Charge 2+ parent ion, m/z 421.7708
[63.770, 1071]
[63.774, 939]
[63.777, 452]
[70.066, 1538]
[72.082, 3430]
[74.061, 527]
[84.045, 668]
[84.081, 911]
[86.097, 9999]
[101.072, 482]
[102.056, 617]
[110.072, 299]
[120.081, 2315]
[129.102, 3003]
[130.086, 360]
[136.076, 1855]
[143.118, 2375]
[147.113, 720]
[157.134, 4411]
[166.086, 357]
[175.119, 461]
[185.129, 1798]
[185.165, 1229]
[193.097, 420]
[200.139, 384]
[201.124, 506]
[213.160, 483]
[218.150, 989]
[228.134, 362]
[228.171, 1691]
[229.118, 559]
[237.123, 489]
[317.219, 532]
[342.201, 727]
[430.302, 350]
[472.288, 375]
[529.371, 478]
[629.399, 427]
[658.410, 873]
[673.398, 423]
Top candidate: ALEVLVAK (99%)
PTMs: none
Elemental formula: C39H71N9O11
Matched intensity: 66%
Protein match: Aldo-keto reductase family 1 member A1 (Akr1a1, Q9JII6)
Taxon: Mus musculus
Precursor neutral mass: 841.527 Da
Assigned peaks:
72.082: V immonium
84.045: E-H2O immonium
84.081: K-NH3 immonium
86.097: L/I immonium
102.056: E immonium
129.102: y1-H2O
130.086: y1-NH3
147.113: y1
157.134: a2
185.129: b2
185.165: internal VL-CO
200.139: y2-H2O
201.124: y2-NH3
213.160: internal VL
218.150: y2
229.118: internal EV
317.219: y3
342.201: internal LEV
430.302: y4
529.371: y5
658.410: y6

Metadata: Sample: Mus musculus. The study asks how deficiency of insulin-degrading enzyme (IDE) affects protein homeostasis and the unfolded protein response in pancreatic beta cells. Islets from three IDE knockout and three wild-type non-obese diabetic (NOD) mice were compared by label-free proteomics, each sample injected three times. Sample details: strain: NOD; material: pancreatic islets. Cleaved with trypsin. Mass spectrometer used: timsTOF. Fragment peaks have been charge-reduced to 1+ wherever their charge could be determined.